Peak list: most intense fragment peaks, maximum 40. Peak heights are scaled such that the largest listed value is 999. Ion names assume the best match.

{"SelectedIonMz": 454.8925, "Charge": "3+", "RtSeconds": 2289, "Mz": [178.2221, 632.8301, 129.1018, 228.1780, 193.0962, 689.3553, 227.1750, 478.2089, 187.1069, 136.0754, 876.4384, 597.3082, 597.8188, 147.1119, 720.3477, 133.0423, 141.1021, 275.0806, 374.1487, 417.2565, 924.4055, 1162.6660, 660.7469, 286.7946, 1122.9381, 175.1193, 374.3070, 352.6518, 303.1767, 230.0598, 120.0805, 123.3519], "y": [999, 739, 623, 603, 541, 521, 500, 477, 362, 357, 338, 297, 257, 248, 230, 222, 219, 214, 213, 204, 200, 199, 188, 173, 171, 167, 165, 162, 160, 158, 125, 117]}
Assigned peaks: {"147.1119": "y1 +K", "478.2089": "y4 +NC[Carbamidomethyl]G", "720.3477": "y5 +K[GG]", "876.4384": "y7 +GV", "275.0806": "b2 +C[Carbamidomethyl]N", "374.1487": "b3 +V", "129.1018": "y1-H2O", "187.1069": "y2-NH3", "133.0423": "a1"}
Peptide call: C[Carbamidomethyl]NVIGVK[GG]NC[Carbamidomethyl]GK
Confidence in the match: high, 99%
Also possible: nothing close
PTMs: carbamidomethylation on C1, a diglycine remnant of ubiquitin on K7 and carbamidomethylation on C9 | Chemical formula: C54H95N19O18S2 | Monoisotopic mass: 1361.6544 Da | Explained intensity: 29% | Backbone bonds with an ion: 6 of 10 | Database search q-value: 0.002 | Protein match: Mitochondrial Rho GTPase 1 (RHOT1, Q8IXI2) | Organism: Homo sapiens | Observed mass: 1361.656 Da | Order not fixed by the main ion series: C1-N2, G5-V6, N8-G10

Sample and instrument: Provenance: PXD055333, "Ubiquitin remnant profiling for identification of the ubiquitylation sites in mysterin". Taxon: Homo sapiens. Sample conditions: strain: HEK293T; material: cells; genotype: mysterin RING finger mutant (H4014N) overexpression; extract: K-ε-GG ubiquitin remnant peptide enrichment. The sample was digested using trypsin. These are HCD spectra acquired on Orbitrap Fusion Lumos.